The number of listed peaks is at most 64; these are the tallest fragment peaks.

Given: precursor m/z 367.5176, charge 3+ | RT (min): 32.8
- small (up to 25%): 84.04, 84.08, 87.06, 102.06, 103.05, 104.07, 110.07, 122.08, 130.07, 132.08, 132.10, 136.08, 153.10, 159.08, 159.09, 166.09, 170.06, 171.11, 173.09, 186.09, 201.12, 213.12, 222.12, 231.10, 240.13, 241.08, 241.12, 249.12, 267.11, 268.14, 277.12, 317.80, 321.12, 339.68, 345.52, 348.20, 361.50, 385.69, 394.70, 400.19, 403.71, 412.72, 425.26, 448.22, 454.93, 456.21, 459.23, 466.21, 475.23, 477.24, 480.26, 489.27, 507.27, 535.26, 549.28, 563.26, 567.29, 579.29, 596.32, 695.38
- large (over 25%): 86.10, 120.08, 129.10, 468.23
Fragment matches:
166.09 y1
480.26 y4
567.29 y5
695.38 y6
348.20 y6 2+
412.72 y7 2+
477.24 y8 2+
277.12 b2
468.23 b8 2+
549.28 y5-H2O
339.68 y6-NH3 2+
403.71 y7-H2O 2+
459.23 b8-H2O 2+
249.12 a2
84.04 imm. E-H2O
84.08 imm. K-NH3
102.06 imm. E
120.08 imm. F
Interpretation: FEEKSGRTF
Match probability: 0.99
Other possibilities: n/a
PTMs: none
Molecular formula: C49H73N13O16
Error: +1.0 ppm
Cleavages seen: 6 of 8
Species: Homo sapiens
Precursor neutral mass: 1099.531 Da

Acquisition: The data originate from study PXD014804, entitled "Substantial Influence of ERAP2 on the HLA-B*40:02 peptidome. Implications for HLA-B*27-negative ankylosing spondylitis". The sample is from Homo sapiens. The sample: strain: HMy2.C1R transfected with HLA-B*40:02; material: B lymphoblastoid cells; extract: HLA class I-bound peptides (W6/32 immunoaffinity, acid elution). The analysis was done without digesting the sample with a protease. The measurements used Q Exactive as the mass spectrometer and HCD for fragmentation.